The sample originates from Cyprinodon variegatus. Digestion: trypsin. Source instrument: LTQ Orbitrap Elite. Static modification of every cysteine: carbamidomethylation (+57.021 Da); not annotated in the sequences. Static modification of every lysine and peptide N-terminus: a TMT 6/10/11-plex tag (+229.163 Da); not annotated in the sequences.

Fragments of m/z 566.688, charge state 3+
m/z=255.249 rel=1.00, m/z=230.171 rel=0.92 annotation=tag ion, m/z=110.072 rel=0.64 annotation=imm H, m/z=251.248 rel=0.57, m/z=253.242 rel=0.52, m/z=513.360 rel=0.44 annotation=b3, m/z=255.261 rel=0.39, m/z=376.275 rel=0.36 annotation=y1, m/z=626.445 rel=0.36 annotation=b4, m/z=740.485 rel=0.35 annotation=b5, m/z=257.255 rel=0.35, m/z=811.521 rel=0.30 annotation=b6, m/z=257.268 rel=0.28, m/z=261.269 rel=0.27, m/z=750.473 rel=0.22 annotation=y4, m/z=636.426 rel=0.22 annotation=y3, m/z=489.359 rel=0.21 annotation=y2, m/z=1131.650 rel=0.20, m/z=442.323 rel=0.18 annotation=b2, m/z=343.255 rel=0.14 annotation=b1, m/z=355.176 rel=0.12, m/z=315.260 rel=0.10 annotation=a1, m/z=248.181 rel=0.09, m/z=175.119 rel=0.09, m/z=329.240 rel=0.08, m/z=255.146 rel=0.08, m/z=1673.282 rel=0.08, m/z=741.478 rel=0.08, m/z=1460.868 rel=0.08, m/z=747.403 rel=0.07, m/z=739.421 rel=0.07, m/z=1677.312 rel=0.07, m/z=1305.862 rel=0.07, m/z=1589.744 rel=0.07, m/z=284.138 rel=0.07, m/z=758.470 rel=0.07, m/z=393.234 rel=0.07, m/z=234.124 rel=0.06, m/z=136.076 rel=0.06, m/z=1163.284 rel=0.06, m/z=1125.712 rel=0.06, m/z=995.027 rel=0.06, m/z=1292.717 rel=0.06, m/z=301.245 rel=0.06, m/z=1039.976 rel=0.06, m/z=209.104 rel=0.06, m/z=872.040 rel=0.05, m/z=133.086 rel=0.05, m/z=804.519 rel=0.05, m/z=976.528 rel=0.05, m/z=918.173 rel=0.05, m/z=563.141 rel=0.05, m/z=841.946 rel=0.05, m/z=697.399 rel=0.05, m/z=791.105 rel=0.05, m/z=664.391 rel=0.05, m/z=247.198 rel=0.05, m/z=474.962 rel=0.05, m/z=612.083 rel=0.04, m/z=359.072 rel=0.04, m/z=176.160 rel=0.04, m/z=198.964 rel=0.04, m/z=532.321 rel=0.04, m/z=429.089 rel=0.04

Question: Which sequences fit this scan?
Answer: IVALNAHNFLK - confident

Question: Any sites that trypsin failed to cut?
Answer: None.

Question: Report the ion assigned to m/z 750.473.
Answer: At m/z 750.473 the ion is y4, which denotes the last 4 residues (NFLK), charge 1+.

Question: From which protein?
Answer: rRNA 2'-O-methyltransferase fibrillarin (A0A3Q2D3R7), residues 239 to 249.

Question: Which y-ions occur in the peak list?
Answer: y1, y2, y3 and y4.